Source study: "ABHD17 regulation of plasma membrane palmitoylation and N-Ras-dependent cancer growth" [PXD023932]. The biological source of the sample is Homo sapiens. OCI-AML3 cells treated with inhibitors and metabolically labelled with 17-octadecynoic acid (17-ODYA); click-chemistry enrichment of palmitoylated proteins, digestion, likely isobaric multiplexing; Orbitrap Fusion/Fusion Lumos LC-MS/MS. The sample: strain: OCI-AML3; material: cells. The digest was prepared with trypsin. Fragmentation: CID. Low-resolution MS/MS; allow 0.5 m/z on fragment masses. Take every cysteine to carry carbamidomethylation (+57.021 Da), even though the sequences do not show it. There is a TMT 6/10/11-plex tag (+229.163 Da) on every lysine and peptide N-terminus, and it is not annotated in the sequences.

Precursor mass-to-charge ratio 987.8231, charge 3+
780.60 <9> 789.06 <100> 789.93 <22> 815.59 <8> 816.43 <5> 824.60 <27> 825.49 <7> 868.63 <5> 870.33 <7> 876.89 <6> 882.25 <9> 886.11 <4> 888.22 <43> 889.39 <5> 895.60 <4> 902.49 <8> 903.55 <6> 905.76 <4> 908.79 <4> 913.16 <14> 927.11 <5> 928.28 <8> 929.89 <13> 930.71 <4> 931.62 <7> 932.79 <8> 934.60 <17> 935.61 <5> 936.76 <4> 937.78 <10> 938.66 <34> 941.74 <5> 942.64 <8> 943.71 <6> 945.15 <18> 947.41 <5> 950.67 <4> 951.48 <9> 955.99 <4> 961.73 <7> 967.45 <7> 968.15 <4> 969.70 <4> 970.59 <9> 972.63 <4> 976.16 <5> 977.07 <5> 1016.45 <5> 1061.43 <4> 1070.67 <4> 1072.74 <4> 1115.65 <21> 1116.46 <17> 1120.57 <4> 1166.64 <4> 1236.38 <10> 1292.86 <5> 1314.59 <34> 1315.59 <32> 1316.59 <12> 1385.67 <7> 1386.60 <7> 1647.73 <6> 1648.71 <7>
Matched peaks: 1061.43: y9+ | 1314.59: y12+ +PGV | 1385.67: y13+ +A | 902.49: b7+ | 1016.45: b8+ +N | 789.06: b13++ | 1647.73: b14+ +A | 824.60: b14++ | 1236.38: b22++ | 1292.86: b23++ +L | 815.59: b14-H2O++ or y7-H2O+ | 1115.65: b9+ or b20++ | 903.55: b7+ iso1 | 1315.59: y12+ iso1 | 1386.60: y13+ iso1 | 1648.71: b14+ iso1
Top hit: NVSTGDVNVEM(+15.99)NAAPGVDLTQLLNNM
ID confidence: 0.60
Close rivals: none found
Precursor neutral mass: 2960.447 Da